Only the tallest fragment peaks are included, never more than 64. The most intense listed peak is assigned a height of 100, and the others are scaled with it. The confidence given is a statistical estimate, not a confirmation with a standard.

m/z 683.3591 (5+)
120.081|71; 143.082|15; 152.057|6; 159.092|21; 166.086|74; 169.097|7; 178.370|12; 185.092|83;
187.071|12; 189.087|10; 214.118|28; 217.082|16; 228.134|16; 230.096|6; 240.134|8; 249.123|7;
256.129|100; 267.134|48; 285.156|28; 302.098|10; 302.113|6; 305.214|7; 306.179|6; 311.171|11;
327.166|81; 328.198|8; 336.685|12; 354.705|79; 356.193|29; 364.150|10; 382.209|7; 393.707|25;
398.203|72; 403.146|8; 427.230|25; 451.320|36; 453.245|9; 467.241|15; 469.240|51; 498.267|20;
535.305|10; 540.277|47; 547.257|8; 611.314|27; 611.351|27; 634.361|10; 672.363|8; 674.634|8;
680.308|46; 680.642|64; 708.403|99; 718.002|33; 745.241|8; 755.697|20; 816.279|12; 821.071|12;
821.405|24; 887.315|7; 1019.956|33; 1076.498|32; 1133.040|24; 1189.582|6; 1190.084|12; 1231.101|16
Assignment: (+304.21)-TEHNFC(+57.02)SEETVREDILLTLLPC(+57.02)K(+304.21)
Assignment confidence: 99%
Close rivals: n/a
Mods: a TMTpro tag on the N-terminus, carbamidomethylation on C6, carbamidomethylation on C22 and a TMTpro tag on K23; Molecular formula: C136[13C]14H244N34[15N]4O47S2; Intensity explained: 41%; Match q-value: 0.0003; Precursor neutral mass: 3411.759 Da; Residues whose order the peaks leave open: T1-E2, S7-D14, T18-L20
Peak assignments:
imm. F: 120.08
cleaved tag: 305.21
y2++: 306.18
b3++: 336.69
y3++: 354.71
b4++: 393.71
y1+: 451.32
b5++: 467.24
b2+: 535.31
b6++: 547.26
y2+: 611.35
b3+: 672.36
b14+++: 680.31
b14+++ 13C: 680.64
y3+: 708.40
b15+++: 718.00
b16+++: 755.70
b14++: 1019.96
b15++: 1076.50
b16++: 1133.04
b17++: 1189.58
b17++ 13C: 1190.08
b18-H2O++: 1231.10

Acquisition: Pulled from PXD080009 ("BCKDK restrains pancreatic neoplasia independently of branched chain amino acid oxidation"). In terms of species, the sample is from Mus musculus. Sample conditions: material: pancreas tissue; extract: phosphopeptide enrichment (Fe-NTA). Enzyme used for proteolysis: trypsin. Tandem mass spectra were obtained on Orbitrap Fusion Lumos by means of HCD fragmentation.